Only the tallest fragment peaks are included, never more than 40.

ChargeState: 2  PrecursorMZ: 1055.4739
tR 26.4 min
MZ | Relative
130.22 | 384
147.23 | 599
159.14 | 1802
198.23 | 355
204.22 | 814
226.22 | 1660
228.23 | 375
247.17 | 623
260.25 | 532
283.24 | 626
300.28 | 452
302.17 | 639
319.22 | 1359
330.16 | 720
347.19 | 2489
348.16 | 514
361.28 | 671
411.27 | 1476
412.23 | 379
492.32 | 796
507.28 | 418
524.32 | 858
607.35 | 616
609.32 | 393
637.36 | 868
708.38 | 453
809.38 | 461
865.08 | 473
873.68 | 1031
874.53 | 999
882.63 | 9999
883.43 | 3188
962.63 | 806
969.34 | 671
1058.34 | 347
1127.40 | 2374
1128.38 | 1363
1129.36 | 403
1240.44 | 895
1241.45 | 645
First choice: WC[Carbamidomethyl]PQGQLLASC[Carbamidomethyl]SDDMTLK (secure)
Chemical formula: C88H140N24O30S3
Monoisotopic mass: 2108.9329 Da
Bond coverage: 11 of 17
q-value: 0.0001
Measured neutral mass: 2108.933 Da
Residues whose order the peaks leave open: P3-L7, A9-S10, S12-D13
Annotation: [(130.22, "y(1)-NH3"), (147.23, "y(1)"), (260.25, "y(2)"), (319.22, "a(2)"), (330.16, "b(2)-NH3"), (347.19, "b(2)"), (361.28, "y(3)"), (492.32, "y(4)"), (607.35, "y(5)"), (809.38, "y(7)"), (873.68, "y(16)-H2O(2+)"), (882.63, "y(16)(2+)"), (962.63, "y(17)(2+)"), (969.34, "y(8)"), (1127.40, "y(10)"), (1128.38, "y(10) 13C"), (1240.44, "y(11)"), (1241.45, "y(11) 13C")]

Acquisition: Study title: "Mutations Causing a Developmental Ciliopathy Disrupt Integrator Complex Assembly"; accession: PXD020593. Organisms in this study: Drosophila melanogaster and Homo sapiens. The sample: strain: S2. Enzymatic digestion was performed using trypsin. Instrument used: Orbitrap Fusion. Fragment m/z values are accurate only to about 0.5.